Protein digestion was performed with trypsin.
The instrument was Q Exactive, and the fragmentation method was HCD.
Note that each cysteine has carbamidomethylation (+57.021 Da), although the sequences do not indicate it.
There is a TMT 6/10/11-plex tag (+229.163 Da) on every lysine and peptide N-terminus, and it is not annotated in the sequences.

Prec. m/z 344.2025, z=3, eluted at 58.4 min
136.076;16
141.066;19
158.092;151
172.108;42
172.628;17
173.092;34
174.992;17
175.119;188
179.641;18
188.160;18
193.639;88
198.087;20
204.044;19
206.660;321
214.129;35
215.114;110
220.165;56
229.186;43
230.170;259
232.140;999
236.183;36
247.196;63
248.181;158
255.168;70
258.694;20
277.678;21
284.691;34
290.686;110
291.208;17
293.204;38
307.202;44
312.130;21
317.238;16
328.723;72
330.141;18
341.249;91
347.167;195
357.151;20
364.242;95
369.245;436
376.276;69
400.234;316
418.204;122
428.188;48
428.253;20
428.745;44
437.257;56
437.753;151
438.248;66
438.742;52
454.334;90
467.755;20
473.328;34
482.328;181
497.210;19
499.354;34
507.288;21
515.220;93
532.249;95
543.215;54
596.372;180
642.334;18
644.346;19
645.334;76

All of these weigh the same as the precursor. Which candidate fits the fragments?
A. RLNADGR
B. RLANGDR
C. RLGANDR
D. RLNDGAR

Answer: A

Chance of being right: 0.99
Peaks accounted for: 175.119 -> y1, 232.140 -> y2, 347.167 -> y3, 418.204 -> y4, 532.249 -> y5, 645.334 -> y6, 193.639 -> b1++, 499.354 -> b2, 307.202 -> b3++, 400.234 -> b5++, 428.745 -> b6++, 158.092 -> y1-NH3, 214.129 -> y2-H2O, 215.114 -> y2-NH3, 330.141 -> y3-NH3, 515.220 -> y5-NH3, 482.328 -> b2-NH3, 596.372 -> b3-NH3, 230.170 -> tag ion